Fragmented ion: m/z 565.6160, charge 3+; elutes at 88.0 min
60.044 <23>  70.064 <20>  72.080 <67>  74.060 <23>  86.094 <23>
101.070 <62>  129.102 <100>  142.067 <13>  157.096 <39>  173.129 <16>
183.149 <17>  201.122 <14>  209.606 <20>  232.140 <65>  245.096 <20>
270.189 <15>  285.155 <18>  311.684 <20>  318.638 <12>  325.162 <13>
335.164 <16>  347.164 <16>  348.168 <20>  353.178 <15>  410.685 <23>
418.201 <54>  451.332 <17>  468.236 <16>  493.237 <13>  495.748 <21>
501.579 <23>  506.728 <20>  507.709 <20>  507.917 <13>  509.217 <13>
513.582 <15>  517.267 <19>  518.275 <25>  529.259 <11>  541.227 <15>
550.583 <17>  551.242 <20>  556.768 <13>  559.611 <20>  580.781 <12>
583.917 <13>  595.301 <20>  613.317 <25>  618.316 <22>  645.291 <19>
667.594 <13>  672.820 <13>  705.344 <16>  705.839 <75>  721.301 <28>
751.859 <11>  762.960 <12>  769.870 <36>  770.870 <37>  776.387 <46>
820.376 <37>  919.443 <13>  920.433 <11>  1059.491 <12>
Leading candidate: GVQDALDVVASTVADGR + a sodium ion in place of a proton (+21.982 Da) (site open)
How sure: fairly confident
Neutral mass: 1693.826 Da
Assignments: [(60.044, "imm(S)"), (72.080, "imm(V)"), (74.060, "imm(T)"), (86.094, "imm(L/I)"), (101.070, "imm(Q)"), (129.102, "a2"), (157.096, "b2"), (173.129, "internal-TV-CO"), (201.122, "internal-TV"), (209.606, "y4++"), (232.140, "y2"), (285.155, "b3"), (347.164, "y3"), (353.178, "y7++"), (418.201, "y4"), (513.582, "y15+++"), (517.267, "y5"), (559.611, "prec-H2O+++"), (618.316, "y6"), (705.344, "y7"), (705.839, "y14++"), (721.301, "b7"), (769.870, "y15++"), (776.387, "y8"), (820.376, "b8"), (919.443, "b9"), (1059.491, "b11-H2O")]

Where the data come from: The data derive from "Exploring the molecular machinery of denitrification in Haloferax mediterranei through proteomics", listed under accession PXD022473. The sample is from Haloferax mediterranei ATCC 33500. The proteins underwent trypsin digestion. Fragmentation type: CID.